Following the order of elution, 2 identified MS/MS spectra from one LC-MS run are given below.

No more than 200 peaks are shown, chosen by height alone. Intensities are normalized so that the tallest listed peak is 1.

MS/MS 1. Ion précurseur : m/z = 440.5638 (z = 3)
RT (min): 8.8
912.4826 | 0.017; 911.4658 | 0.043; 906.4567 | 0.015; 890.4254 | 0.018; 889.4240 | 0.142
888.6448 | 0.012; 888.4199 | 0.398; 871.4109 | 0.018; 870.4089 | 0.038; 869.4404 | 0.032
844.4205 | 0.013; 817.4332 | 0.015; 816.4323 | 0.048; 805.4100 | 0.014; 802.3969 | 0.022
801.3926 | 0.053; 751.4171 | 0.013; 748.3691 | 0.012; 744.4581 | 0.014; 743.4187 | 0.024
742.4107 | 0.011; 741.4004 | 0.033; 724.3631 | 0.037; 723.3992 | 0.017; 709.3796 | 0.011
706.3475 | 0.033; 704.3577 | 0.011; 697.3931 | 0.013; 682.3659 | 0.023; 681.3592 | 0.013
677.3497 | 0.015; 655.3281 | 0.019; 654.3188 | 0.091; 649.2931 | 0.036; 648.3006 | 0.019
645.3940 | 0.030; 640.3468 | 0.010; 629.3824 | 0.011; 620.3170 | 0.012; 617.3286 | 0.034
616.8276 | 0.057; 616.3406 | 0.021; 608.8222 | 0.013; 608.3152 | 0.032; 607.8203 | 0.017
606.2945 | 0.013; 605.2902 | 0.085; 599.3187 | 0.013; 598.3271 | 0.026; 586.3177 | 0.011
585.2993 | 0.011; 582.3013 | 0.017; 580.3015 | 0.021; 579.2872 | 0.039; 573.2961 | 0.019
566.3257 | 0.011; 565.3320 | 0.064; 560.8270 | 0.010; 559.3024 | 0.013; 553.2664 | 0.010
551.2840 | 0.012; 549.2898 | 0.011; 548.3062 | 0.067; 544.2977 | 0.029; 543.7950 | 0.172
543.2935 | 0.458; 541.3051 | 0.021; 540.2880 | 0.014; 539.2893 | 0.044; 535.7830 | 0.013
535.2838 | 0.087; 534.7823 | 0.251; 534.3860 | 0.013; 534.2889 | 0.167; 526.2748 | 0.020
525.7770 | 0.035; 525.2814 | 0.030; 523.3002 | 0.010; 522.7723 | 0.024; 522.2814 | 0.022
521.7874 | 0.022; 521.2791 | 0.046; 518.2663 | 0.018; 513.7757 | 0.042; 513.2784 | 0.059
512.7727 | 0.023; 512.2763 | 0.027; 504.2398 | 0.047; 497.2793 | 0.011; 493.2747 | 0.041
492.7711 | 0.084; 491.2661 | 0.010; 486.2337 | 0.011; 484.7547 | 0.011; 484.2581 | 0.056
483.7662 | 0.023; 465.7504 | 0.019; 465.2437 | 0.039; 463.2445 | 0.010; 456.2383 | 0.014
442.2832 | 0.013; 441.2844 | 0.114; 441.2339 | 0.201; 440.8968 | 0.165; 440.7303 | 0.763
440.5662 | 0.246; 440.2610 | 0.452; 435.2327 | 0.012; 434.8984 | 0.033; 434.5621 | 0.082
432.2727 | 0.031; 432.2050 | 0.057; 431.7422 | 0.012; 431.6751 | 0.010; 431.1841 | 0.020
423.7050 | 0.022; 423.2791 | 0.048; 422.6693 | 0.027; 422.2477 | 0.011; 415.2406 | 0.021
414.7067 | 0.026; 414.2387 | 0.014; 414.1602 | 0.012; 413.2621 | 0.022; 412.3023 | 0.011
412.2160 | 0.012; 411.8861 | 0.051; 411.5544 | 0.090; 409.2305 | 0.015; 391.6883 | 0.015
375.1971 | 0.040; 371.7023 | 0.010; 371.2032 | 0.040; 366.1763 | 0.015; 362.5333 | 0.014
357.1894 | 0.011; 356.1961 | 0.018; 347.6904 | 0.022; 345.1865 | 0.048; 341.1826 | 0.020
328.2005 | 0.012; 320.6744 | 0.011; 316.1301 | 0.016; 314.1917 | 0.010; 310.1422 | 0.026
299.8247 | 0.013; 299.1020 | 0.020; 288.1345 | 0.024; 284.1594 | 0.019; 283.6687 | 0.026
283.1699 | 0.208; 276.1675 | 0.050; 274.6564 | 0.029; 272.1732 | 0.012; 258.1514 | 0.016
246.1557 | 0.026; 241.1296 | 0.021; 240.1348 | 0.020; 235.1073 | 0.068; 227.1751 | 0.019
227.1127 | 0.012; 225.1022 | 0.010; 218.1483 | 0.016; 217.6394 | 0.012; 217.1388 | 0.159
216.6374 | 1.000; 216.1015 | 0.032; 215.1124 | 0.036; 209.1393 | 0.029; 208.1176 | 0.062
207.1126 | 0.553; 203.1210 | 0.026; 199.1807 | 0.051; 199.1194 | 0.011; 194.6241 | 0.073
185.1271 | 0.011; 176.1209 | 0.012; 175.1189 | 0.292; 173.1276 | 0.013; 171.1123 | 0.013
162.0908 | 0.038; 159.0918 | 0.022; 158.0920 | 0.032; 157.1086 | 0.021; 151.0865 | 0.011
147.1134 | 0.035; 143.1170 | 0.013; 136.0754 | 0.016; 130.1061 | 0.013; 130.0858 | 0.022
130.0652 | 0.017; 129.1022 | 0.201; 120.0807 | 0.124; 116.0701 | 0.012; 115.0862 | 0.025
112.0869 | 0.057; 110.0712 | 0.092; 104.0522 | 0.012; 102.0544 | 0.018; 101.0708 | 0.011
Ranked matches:
1. GVEKTTVTEEAR (0.90)
Assigned peaks:
y1 175.1189
y2 246.1557
y3 375.1971
y4 504.2398
y5 605.2902
y6 704.3577
y7 805.4100
y8 906.4567
y10++ 582.3013
b4 414.2387
b6 616.3406
b8 816.4323
b11++ 573.2961
y1-H2O 157.1086
y1-NH3 158.0920
y3-H2O 357.1894
y4-H2O 486.2337
b5-H2O 497.2793
b6-H2O 598.3271
b7-H2O 697.3931
a2 129.1022
p-H2O+++ 434.5621
p+++ 440.5662
E immonium 102.0544
R-NH3 immonium 112.0869
a2 isotope 130.1061
y1 isotope 176.1209
p-H2O+++ isotope 434.8984
p-H2O+++ 2nd isotope 435.2327
p+++ isotope 440.8968
p+++ 2nd isotope 441.2339
y5 isotope 606.2945
b8 isotope 817.4332

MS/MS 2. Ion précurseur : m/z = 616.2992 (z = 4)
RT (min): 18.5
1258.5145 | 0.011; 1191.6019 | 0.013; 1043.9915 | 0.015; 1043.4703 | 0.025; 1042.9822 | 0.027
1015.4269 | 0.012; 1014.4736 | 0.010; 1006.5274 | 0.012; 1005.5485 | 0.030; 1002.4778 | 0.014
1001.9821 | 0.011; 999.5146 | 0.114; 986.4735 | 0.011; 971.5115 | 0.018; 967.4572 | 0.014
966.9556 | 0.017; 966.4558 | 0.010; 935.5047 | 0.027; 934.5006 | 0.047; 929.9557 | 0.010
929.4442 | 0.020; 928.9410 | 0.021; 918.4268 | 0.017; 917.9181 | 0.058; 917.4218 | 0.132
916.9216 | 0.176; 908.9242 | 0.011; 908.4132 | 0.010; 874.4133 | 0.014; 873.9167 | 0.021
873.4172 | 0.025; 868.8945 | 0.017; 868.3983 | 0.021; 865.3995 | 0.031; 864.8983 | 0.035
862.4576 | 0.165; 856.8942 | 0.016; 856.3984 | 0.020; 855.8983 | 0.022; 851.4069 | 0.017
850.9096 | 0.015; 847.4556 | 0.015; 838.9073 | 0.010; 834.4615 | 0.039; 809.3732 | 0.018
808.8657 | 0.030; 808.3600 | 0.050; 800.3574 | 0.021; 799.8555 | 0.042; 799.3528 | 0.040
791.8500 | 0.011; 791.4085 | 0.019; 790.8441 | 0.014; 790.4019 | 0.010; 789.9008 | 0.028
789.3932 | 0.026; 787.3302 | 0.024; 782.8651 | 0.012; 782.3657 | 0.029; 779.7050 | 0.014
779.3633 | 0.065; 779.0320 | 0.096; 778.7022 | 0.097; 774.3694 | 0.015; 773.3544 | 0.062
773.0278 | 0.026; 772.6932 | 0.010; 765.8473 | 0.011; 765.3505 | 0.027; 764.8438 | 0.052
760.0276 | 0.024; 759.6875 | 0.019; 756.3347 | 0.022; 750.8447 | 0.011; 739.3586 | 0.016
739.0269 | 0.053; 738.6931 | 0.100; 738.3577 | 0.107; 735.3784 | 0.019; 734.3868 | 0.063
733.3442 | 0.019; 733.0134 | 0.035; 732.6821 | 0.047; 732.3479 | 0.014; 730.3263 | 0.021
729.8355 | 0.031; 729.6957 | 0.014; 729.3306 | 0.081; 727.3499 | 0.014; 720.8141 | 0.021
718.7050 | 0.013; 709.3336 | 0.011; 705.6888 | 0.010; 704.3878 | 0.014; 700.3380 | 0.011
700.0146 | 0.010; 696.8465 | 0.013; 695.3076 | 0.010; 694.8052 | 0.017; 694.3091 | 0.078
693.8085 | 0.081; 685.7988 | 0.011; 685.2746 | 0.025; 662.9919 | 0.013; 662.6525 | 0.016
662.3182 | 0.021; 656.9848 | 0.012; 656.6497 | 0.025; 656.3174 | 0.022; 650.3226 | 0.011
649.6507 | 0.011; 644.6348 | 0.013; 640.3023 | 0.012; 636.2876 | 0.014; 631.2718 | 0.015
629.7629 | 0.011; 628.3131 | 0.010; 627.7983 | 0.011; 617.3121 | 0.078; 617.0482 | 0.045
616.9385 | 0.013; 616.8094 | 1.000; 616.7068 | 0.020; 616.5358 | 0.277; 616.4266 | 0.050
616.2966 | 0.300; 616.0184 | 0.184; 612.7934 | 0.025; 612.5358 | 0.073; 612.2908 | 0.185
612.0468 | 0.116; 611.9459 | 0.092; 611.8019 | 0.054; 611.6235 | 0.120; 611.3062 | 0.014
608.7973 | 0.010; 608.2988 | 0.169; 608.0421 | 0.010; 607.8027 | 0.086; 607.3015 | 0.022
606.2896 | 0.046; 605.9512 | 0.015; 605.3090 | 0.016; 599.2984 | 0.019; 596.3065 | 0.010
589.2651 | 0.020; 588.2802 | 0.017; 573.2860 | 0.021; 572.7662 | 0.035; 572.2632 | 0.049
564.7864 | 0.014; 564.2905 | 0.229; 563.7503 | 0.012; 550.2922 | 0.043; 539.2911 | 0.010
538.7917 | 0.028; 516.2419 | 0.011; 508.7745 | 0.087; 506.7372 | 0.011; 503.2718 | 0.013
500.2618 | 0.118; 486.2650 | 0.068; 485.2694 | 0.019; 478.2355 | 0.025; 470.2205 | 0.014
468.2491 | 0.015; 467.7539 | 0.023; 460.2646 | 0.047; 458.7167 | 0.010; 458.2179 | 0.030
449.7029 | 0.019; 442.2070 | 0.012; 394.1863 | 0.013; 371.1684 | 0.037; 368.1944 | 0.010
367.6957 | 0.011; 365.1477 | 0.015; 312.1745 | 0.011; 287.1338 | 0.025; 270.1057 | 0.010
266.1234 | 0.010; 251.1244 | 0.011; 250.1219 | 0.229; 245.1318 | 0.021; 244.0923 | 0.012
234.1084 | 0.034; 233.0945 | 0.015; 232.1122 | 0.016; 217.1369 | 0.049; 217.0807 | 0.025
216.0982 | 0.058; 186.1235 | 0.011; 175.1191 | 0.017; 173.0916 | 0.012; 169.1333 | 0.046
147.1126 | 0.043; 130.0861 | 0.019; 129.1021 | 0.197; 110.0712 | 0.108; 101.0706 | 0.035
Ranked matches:
1. KGGGSEDRQPMQDAASLKQLDCK (0.99)
Assigned peaks:
y1 147.1126
y2 250.1219
y3 365.1477
y4 478.2355
y5 606.2896
y6 734.3868
y6++ 367.6957
y8 934.5006
y8++ 467.7539
y8+++ 312.1745
y9 1005.5485
y9++ 503.2718
y10++ 538.7917
y11 1191.6019
y11++ 596.3065
y14++ 774.3694
y16+++ 611.3062
y17+++ 649.6507
y21+++ 759.6875
y22+++ 778.7022
b2 186.1235
b6 516.2419
b7 631.2718
b8++ 394.1863
b9++ 458.2179
b10++ 506.7372
b11++ 572.2632
b12++ 636.2876
b13++ 693.8085
b14++ 729.3306
b15++ 764.8438
b16++ 808.3600
b17++ 864.8983
b18++ 928.9410
b19+++ 662.3182
b20+++ 700.0146
b21+++ 738.3577
b22+++ 772.6932
y1-H2O 129.1021
y1-NH3 130.0861
y2-H2O 232.1122
y2-NH3 233.0945
y5-H2O 588.2802
y5-NH3 589.2651
b9-NH3++ 449.7029
b11-NH3++ 563.7503
b14-NH3++ 720.8141
b15-NH3++ 756.3347
b16-H2O++ 799.3528
b17-H2O++ 855.8983
p-H2O++++ 611.8019
p-NH3++++ 612.0468
p++++ 616.2966
int. KQLD 485.2694
Q immonium 101.0706
y2 isotope 251.1244
y6++ isotope 368.1944
b9++ isotope 458.7167
y10++ isotope 539.2911
b11++ isotope 572.7662
b19+++ isotope 662.6525
b19+++ 2nd isotope 662.9919
b13++ isotope 694.3091
b13++ 2nd isotope 694.8052
b13++ 3rd isotope 695.3076
b14++ isotope 729.8355
b21+++ isotope 738.6931
b21+++ 2nd isotope 739.0269
b21+++ 3rd isotope 739.3586
y21+++ isotope 760.0276
b15++ isotope 765.3505
b15++ 2nd isotope 765.8473
b22+++ isotope 773.0278
y22+++ isotope 779.0320
y22+++ 2nd isotope 779.3633
y22+++ 3rd isotope 779.7050
b16-H2O++ isotope 799.8555
b16-H2O++ 2nd isotope 800.3574
b16++ isotope 808.8657
b16++ 2nd isotope 809.3732
b17-H2O++ isotope 856.3984
b17-H2O++ 2nd isotope 856.8942
b17++ isotope 865.3995
b18++ isotope 929.4442
y8 isotope 935.5047
Probable second peptide in the scan: GRFVPFSAHQS, charge 2, m/z 616.81; its peaks: y2 234.1084, y3 371.1684, y4 442.2070, b4 460.2646, b6 704.3878, y7 773.3544, b8 862.4576, b9 999.5146

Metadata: The sample comes from Akkermansia muciniphila ATCC BAA-835. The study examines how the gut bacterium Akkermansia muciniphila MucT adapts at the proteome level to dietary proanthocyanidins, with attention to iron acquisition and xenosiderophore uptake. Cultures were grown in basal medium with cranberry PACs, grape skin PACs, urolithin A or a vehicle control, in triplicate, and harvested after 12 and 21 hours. Protease for the digest: trypsin. Tandem mass spectra were obtained on Orbitrap Exploris 480 by means of HCD fragmentation.